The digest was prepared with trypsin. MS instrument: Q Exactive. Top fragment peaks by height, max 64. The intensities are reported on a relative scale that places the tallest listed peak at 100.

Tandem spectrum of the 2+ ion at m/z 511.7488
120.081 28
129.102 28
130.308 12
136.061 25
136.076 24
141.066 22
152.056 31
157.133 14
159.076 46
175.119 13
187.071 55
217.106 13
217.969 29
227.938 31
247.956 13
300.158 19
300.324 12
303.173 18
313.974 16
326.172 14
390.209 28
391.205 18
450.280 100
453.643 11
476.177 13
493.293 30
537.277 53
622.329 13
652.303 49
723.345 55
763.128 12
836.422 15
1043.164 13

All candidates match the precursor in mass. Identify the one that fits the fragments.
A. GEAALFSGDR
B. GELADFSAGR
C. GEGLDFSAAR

Answer: B
Matched b and y ions: 3 for A, 9 for B and 4 for C.

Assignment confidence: confident
Matched peaks:
120.081 → immonium F
159.076 → a2
175.119 → y1
187.071 → b2
300.158 → b3
303.173 → y3
390.209 → y4
537.277 → y5
652.303 → y6
723.345 → y7
836.422 → y8